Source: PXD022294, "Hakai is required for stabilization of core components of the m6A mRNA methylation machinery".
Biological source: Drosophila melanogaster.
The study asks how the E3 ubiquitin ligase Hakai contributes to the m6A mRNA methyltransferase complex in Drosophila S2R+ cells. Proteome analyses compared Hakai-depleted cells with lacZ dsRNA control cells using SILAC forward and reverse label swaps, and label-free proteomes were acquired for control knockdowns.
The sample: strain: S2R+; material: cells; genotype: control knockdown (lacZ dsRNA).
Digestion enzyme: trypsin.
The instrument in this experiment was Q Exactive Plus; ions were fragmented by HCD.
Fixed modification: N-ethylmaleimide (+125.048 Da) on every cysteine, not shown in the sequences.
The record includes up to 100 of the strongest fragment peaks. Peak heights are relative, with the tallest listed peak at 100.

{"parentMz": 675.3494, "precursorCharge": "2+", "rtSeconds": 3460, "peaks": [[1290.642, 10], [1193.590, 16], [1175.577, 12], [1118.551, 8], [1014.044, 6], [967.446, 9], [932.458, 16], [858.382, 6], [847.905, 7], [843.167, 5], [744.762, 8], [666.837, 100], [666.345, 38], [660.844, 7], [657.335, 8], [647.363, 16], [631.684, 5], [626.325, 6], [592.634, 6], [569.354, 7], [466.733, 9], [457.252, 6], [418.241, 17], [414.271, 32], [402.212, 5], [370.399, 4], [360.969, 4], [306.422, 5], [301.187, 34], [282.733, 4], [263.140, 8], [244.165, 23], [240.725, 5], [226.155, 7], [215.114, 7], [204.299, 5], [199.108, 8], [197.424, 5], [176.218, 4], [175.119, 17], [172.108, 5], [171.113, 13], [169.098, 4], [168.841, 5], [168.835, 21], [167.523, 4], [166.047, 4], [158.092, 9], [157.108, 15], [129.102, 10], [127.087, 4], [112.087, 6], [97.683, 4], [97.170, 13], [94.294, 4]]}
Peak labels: prec-NH3(2+) 666.837, prec-H2O(2+) 666.345, y4 418.241, y1 175.119, y12 1193.590, b9 932.458, y1-H2O 157.108, b12 1175.577, b9(2+) 466.733, y1-NH3 158.092, b11 1118.551, y2-NH3 215.114, immonium R-NH3 112.087, b5 457.252, b8(2+) 402.212
Possible peptides:
- RAASAAFQESVGR: firm, 99%
Molecular formula: C56H92N20O19 | Cleavages seen: 6 of 12 | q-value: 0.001 | Protein: Tubulin-specific chaperone D (Tbcd, Q9VQ78) | Neutral mass: 1348.684 Da